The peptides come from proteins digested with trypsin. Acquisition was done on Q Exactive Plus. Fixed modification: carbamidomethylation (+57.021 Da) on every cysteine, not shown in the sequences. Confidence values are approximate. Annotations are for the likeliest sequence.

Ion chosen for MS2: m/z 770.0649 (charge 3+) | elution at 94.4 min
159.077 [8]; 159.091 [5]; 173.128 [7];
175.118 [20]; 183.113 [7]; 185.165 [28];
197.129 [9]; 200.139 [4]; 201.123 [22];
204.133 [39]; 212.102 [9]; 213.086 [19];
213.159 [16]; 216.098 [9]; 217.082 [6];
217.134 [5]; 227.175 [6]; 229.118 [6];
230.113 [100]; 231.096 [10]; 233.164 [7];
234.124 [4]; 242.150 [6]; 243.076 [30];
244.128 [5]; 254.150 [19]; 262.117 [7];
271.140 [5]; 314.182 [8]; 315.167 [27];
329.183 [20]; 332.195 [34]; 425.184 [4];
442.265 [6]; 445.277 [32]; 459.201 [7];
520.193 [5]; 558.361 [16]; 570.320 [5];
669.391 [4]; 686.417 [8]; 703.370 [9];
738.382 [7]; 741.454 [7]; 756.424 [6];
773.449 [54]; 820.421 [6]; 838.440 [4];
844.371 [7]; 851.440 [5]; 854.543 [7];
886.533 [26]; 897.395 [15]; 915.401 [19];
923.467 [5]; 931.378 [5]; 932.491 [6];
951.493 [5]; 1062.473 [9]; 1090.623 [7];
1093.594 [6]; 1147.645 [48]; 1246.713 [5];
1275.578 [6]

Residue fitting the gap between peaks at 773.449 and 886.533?
The residue mass of leucine or isoleucine (L/I) is 113.084, which matches the gap of 113.084.

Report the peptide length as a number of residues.
23 amino acid residues.

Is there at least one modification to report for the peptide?
Yes, record deamidation on N5.

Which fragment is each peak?
y2 at 204.133 | y3 at 332.195 | y4 at 445.277 | y5 at 558.361 | y6 at 686.417 | y7 at 773.449 | y8 at 886.533 | y10 at 1090.623 | y11 at 1147.645 | y12 at 1246.713 | b2 at 213.159 | b9 at 844.371 | b10 at 915.401 | b11 at 1062.473 | b14 at 1275.578 | y3-H2O at 314.182 | y3-NH3 at 315.167 | y6-NH3 at 669.391 | y7-NH3 at 756.424 | b10-H2O at 897.395 | a2 at 185.165 | int. LS-CO at 173.128 | int. LS-H2O at 183.113 | int. LS at 201.123 | int. SQ at 216.098 | int. DT at 217.082 | int. LI at 227.175 | int. QL at 242.150 | int. GGF at 262.117 | int. LSQ at 329.183 | int. LSQL at 442.265

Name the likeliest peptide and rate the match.
LVDTN(deam)GAGDAFVGGFLSQLIQGK
Match confidence: good

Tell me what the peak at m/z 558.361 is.
The peak at m/z 558.361 is the ion y5, which here means the last 5 residues (LIQGK), charge 1+.